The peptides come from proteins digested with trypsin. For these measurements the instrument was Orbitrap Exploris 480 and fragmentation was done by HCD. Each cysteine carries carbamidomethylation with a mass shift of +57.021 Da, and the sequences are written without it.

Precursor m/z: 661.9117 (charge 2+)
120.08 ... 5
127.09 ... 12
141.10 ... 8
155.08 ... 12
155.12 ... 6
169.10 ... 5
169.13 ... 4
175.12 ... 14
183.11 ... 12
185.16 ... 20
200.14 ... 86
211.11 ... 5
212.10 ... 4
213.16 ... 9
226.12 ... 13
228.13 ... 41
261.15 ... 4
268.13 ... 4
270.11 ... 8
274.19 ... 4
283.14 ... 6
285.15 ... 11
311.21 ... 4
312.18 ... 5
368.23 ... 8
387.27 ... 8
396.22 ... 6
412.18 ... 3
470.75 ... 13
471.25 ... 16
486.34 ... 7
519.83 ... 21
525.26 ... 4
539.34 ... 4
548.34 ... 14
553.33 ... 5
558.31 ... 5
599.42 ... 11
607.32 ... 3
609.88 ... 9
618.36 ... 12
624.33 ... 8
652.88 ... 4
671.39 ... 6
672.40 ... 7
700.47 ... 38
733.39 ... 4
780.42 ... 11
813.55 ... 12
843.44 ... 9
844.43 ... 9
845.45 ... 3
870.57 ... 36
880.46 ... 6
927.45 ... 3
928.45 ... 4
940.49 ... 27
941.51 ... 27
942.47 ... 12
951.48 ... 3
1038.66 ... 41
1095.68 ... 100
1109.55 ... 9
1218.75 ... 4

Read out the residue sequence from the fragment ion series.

The precursor's neutral mass is 1321.809 Da, given m/z 661.9117 and charge 2+.

y ladder as read from the C-terminus, with water plus a proton (19.018) as the base:
y1 175.12: +156.10 = R
y2 274.19: +99.07 = V
y3 387.27: +113.08 = L/I
y4 486.34: +99.07 = V
y5 599.42: +113.08 = L/I
y6 700.47: +101.05 = T
y7 813.55: +113.08 = L/I
y8 870.57: +57.02 = G
y10 1038.66: +168.09 = tentatively A + P, order unknown
y11 1095.68: +57.02 = G
How far from the last y ion to MH+? 227.14 = tentatively A + R, or L/I + N, or Q + V, order unknown

b ions, from the N-terminus, starting at a proton (1.007):
b2 228.13: +227.12 = tentatively A + R, or L/I + N, or Q + V, order unknown
b3 285.15: +57.02 = G

These steps get as far as [227.12 Da]G[168.09 Da]GLTLVLVR, leaving the gaps open. Any L could be I.

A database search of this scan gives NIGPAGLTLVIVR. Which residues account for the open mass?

Gap 227.12 -> NI (227.127)
Gap 168.09 -> PA (168.090)
Calculated mass 1321.808 Da; observed 1321.809 Da.

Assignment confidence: secure, 99%
Fragment assignments: 127.09: int. GP-CO | 141.10: int. PA-CO | 155.08: int. GP | 169.10: int. PA | 175.12: y(1) | 185.16: int. LV-CO | 200.14: a(2) | 211.11: b(2)-NH3 | 213.16: int. LV | 226.12: int. GPA | 228.13: b(2) | 268.13: b(3)-NH3 | 274.19: y(2) | 283.14: int. GPAG | 285.15: b(3) | 387.27: y(3) | 486.34: y(4) | 519.83: y(10)²⁺ | 539.34: y(11)-H2O²⁺ | 548.34: y(11)²⁺ | 553.33: int. PAGLTL | 599.42: y(5) | 700.47: y(6) | 813.55: y(7) | 870.57: y(8) | 1038.66: y(10) | 1095.68: y(11)